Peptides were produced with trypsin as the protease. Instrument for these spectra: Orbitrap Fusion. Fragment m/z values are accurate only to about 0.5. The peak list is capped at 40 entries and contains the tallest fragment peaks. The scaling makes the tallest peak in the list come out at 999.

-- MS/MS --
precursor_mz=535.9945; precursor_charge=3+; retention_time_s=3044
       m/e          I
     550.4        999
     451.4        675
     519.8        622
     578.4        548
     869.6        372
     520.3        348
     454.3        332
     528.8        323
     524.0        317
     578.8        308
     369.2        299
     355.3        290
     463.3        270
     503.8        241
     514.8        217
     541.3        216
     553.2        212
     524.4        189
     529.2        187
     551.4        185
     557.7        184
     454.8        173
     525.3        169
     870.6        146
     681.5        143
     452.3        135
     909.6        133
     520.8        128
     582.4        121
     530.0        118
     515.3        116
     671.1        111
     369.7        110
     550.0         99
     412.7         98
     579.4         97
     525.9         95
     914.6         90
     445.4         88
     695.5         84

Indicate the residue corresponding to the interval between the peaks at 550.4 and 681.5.
The match is methionine (M): gap 131.1, residue mass 131.0.

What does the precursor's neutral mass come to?
A neutral mass of 1604.962 Da follows from (m/z − 1.00728) × 3.

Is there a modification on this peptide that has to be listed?
Yes: a TMTpro tag on the N-terminus and a TMTpro tag on K9.

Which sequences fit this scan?
  [TMTpro]-VHPVSTMVK[TMTpro] (confident)

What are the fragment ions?
369.2 [b4²⁺]; 412.7 [b5²⁺]; 451.4 [y1]; 452.3 [y1 M+1]; 454.3 [b6-H2O²⁺]; 463.3 [b6²⁺]; 519.8 [b7-H2O²⁺]; 528.8 [b7²⁺]; 541.3 [b2]; 550.4 [y2]; 551.4 [y2 M+1]; 578.4 [b8²⁺]; 681.5 [y3]; 869.6 [y5]; 870.6 [y5 M+1]